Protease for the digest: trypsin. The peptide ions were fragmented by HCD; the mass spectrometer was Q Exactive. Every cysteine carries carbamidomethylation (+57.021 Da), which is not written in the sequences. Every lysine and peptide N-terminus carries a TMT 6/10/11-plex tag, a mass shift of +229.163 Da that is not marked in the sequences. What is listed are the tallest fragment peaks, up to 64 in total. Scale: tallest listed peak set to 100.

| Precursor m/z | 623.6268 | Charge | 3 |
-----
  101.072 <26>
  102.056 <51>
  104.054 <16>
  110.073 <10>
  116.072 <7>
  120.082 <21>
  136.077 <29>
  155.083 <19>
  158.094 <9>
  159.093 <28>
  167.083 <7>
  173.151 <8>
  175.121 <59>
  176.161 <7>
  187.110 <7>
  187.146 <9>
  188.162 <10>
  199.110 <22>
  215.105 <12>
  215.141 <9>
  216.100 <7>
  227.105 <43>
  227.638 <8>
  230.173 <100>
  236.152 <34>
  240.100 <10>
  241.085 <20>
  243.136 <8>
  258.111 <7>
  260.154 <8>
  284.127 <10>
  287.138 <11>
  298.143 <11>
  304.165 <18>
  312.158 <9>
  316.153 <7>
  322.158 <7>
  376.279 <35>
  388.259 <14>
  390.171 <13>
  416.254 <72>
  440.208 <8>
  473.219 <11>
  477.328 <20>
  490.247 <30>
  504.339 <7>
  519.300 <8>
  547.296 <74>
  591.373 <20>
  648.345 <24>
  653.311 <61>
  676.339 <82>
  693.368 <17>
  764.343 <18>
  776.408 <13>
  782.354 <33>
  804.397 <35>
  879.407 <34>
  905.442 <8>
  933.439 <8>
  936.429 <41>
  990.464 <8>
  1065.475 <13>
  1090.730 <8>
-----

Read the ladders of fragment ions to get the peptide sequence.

The precursor at m/z 623.6268, charge 3+, has a neutral mass of 1867.859 Da.

The y ladder begins at 19.018 (water plus a proton) and is read from the C-terminus:
y1 175.121: +156.103 = R
y2 304.165: +129.044 = E
y3 490.247: +186.082 = W
y4 653.311: +163.064 = Y
y5 782.354: +129.043 = E
y6 879.407: +97.053 = P
y7 936.429: +57.022 = G
y8 1065.475: +129.046 = E
Mass difference, last y ion to MH+: 803.39 = residues left unassigned

Take a proton (1.007) as the start and read the b series from the N-terminus:
b1 416.254: +415.247 = W with the terminal +229.16
b2 547.296: +131.042 = M
b3 676.339: +129.043 = E
b4 804.397: +128.058 = Q
b5 933.439: +129.042 = E
b6 990.464: +57.025 = G

Peptide match WMEQEGPEYWER; calc. mass 1867.840 Da.

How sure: 99%
Annotated peaks:
- tag ion, 230.173
- b3, 676.339
- b2, 547.296
- b1, 416.254
- y4, 653.311
- y1, 175.121
- immonium E, 102.056
- internal PE, 227.105
- y7, 936.429
- b4, 804.397
- y6, 879.407
- y5, 782.354
- y3, 490.247
- immonium Y, 136.077
- immonium W, 159.093
- immonium Q, 101.072
- a3, 648.345
- internal PE-CO, 199.110
- internal GP, 155.083
- y5-H2O, 764.343
- y2, 304.165
- immonium M, 104.054
- a1, 388.259
- a4, 776.408
- internal PEY, 390.171
- y8, 1065.475
- y2-NH3, 287.138
- y3-NH3, 473.219
- internal EQ-H2O, 240.100
- internal EGP, 284.127
- y1-NH3, 158.094
- y6 2+, 440.208
- b5, 933.439
- b6, 990.464
- a2, 519.300
- a5, 905.442
- internal EQ, 258.111